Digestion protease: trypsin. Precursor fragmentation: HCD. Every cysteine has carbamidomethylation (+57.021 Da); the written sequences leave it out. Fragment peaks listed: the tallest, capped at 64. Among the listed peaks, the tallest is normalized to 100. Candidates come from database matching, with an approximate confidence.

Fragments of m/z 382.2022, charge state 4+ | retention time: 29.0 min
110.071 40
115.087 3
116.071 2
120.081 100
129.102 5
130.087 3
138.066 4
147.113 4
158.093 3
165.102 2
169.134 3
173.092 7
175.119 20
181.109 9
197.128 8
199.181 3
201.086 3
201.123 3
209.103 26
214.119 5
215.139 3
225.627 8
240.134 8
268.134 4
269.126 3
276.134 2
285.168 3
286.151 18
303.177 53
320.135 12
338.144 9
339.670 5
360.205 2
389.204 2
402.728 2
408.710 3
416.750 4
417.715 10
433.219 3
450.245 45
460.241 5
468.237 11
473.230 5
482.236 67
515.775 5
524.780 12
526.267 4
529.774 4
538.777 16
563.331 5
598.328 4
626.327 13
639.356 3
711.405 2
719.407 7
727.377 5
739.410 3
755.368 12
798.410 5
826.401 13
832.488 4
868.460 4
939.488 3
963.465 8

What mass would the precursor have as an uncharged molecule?
1524.780 Da; that is (m/z − 1.00728) times 4.

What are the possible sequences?
HAEPSRVGELFQR
Conf.: high

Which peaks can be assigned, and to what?
175.119	y1 +R
303.177	y2 +Q
450.245	y3 +F
225.627	y3^2
563.331	y4 +L
209.103	b2 +HA
338.144	b3 +E
339.670	b6^2 +PSR
389.204	b7^2 +V
417.715	b8^2 +G
963.465	b9 +E
482.236	b9^2
538.777	b10^2 +L
158.093	y1-NH3
285.168	y2-H2O
286.151	y2-NH3
433.219	y3-NH3
320.135	b3-H2O
408.710	b8-H2O^2
473.230	b9-H2O^2
529.774	b10-H2O^2
181.109	a2
173.092	internal AE-CO
201.086	internal AE
276.134	internal FQ
626.327	internal PSRVGE
110.071	imm. H
120.081	imm. F

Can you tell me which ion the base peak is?
At m/z 120.081: imm. F, corresponding to the immonium ion of phenylalanine.

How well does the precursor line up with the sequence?
theoretical_mz=382.2022; error=0.0 ppm.